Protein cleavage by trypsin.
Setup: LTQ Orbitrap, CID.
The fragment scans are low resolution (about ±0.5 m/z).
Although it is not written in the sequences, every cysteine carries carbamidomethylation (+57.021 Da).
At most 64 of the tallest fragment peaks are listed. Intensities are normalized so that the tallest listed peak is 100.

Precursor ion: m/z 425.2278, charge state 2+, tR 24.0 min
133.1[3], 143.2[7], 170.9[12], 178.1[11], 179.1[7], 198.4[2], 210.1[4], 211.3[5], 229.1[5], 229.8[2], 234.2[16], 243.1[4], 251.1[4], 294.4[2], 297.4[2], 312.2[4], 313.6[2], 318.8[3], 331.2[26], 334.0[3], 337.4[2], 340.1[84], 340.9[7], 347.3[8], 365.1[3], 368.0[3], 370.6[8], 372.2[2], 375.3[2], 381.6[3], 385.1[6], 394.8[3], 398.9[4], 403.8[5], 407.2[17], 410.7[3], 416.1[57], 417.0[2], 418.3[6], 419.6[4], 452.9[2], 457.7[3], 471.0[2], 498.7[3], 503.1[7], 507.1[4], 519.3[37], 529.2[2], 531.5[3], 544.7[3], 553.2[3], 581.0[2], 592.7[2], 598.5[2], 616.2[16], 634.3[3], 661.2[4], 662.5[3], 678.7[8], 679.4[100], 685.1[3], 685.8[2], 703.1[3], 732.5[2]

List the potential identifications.
GLCTAISK (0.99)

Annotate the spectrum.
y6: 679.4
y6++: 340.1
precursor-H2O++: 416.1
y5: 519.3
b3: 331.2
y2: 234.2
b2: 170.9
y3: 347.3
a2: 143.2
y4: 418.3

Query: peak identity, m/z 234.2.
Ion: y2. m/z: 234.2. Corresponds to the last 2 residues (SK), charge 1+.

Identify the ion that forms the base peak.
The peak at m/z 679.4 comes from y6, that is, the last 6 residues (CTAISK), charge 1+.

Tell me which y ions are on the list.
y2, y3, y4, y5 and y6.